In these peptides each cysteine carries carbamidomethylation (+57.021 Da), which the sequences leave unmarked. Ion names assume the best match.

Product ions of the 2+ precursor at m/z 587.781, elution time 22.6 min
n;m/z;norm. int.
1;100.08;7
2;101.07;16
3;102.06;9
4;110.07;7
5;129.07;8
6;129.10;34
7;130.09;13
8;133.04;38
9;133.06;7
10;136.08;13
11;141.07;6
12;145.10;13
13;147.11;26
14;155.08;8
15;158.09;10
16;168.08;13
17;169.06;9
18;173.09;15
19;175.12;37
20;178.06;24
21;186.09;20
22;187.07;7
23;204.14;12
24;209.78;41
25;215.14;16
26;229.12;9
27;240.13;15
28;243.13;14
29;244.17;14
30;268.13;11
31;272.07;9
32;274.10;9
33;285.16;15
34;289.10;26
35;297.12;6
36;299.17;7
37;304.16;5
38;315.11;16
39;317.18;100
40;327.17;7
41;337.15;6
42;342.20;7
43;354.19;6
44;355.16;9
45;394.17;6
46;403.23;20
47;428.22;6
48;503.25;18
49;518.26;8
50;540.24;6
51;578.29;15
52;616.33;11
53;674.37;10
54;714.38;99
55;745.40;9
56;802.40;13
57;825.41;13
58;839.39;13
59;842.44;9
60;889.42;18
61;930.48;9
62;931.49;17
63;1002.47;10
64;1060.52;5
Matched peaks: y1 +R = 175.12 | y2 +E = 304.16 | y3 +V = 403.23 | y4 +D = 518.26 | y6 +PV = 714.38 | y7 +Q = 842.44 | y8 +C = 1002.47 | b2 +AT = 173.09 | y1-NH3 = 158.09 | y7-NH3 = 825.41 | b2-H2O = 155.08 | b3-H2O = 315.11 | a2 = 145.10 | imm. Q = 101.07 | imm. E = 102.06 | imm. C(cam) = 133.04
Top candidate: ATCQPVDVER (prob. 99%)
Bonds covered: 7 of 9 | Neutral mass: 1173.547 Da | Order not fixed by the main ion series: A1-T2, P5-V6

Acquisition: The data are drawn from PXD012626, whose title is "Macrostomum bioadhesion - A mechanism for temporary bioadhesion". Origin (species): Macrostomum lignano. Sample conditions: strain: DV1; material: tail tissue; extract: deglycosylated. The peptides result from digestion with trypsin. Spectra were acquired by HCD fragmentation; the instrument was Q Exactive.